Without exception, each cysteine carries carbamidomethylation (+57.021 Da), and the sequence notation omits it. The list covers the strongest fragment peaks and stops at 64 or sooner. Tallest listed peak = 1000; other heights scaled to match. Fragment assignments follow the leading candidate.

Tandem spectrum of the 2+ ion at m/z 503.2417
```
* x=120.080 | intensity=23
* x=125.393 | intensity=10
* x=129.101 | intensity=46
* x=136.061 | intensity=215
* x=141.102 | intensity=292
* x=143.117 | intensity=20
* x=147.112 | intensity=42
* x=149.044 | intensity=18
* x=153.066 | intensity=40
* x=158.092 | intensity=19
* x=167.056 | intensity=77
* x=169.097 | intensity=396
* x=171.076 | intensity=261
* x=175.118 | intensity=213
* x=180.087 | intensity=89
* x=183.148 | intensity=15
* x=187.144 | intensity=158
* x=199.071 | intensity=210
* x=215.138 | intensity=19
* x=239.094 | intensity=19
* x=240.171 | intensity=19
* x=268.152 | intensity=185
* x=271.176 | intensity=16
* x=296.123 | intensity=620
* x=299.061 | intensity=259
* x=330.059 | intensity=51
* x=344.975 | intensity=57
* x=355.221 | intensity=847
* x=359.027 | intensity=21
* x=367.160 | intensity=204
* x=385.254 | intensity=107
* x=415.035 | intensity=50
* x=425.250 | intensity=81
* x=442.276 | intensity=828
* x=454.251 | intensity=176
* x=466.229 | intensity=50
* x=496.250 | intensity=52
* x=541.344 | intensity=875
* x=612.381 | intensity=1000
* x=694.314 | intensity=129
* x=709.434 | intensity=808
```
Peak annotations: [(141.10, "int(PA-CO)"), (158.09, "y(1)-NH3"), (169.10, "int(PA)"), (175.12, "y(1)"), (199.07, "b(2)-H3PO4"), (271.18, "y(5)++"), (296.12, "b(3)-H3PO4"), (355.22, "y(7)++"), (367.16, "b(4)-H3PO4"), (385.25, "y(3)"), (425.25, "y(4)-NH3"), (442.28, "y(4)"), (454.25, "precursor-H3PO4++"), (466.23, "b(5)-H3PO4"), (541.34, "y(5)"), (612.38, "y(6)"), (709.43, "y(7)")]
Rank 1: S(+79.97)EPAVGPLR
Estimated confidence: 0.99
Modified residues: phosphorylation on S1; Formula: C40H69N12O16P; Theoretical neutral mass: 1004.4692 Da; Intensity explained: 78%; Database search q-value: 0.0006; Observed mass: 1004.469 Da

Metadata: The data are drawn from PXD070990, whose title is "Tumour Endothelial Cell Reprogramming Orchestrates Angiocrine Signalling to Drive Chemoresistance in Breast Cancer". Sample origin: Mus musculus. Sample conditions: strain: MMTV-PyMT tumour-derived cancer cells; material: cultured tumour epithelial cells; time: 2 days; extract: phosphopeptides (TiO2 enrichment). Protein digestion was performed with trypsin. Mass spectrometer used: Q Exactive.